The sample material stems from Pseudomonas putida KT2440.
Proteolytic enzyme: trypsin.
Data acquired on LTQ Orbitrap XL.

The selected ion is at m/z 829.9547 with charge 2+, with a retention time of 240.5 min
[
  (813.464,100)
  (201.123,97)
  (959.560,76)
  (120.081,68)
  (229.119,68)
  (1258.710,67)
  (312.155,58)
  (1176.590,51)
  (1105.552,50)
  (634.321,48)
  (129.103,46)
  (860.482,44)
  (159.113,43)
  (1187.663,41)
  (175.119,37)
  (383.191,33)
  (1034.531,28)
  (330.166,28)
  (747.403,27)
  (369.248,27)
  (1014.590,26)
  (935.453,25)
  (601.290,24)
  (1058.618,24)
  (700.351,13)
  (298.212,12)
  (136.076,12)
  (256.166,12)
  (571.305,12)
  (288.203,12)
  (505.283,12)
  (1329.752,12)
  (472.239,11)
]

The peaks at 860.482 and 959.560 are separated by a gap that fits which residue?
Gap 99.078: valine (V), residue mass 99.068.

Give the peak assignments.
129.103 → y1-H2O
201.123 → a2
229.119 → b2
312.155 → b3-H2O
330.166 → b3
383.191 → b4-H2O
472.239 → b5
505.283 → y4
601.290 → b6
634.321 → y5
700.351 → b7
747.403 → y6
860.482 → y7
959.560 → y8
1058.618 → y9
1187.663 → y10
1258.710 → y11
1329.752 → y12

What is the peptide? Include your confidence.
DLTAAEVVLLEMQVK
Posterior probability: 99%